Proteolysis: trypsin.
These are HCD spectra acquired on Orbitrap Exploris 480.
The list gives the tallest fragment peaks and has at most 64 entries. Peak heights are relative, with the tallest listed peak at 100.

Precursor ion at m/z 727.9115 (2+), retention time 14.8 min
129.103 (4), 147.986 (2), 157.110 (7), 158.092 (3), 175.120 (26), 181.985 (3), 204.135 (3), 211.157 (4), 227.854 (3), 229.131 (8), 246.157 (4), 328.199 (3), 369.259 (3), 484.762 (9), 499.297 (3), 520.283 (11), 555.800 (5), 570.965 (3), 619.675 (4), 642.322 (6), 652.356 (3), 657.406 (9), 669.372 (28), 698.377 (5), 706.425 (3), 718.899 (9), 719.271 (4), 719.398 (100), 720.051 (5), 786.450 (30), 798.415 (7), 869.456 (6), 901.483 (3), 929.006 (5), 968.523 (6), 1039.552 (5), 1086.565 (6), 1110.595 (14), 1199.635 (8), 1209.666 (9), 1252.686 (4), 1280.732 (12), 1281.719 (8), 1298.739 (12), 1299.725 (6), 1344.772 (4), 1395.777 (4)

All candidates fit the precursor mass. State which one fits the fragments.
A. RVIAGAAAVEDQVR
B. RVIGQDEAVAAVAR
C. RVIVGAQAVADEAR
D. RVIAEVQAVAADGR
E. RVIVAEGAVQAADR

B, that is, RVIGQDEAVAAVAR.

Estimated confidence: very strong
Fragment assignments: precursor-NH3++ at 719.398, y8+ at 786.450, b6+ at 669.372, y1+ at 175.120, b11+ at 1110.595, b10++ at 520.283, precursor-H2O++ at 718.899, b12+ at 1209.666, y7+ at 657.406, b9++ at 484.762, y12+ at 1199.635, y2-NH3+ at 229.131, y1-H2O+ at 157.110, b7+ at 798.415, y11+ at 1086.565, b9+ at 968.523, b8+ at 869.456, b11++ at 555.800, b10+ at 1039.552, y2+ at 246.157, y3-NH3+ at 328.199, y1-NH3+ at 158.092, y9+ at 901.483, b3+ at 369.259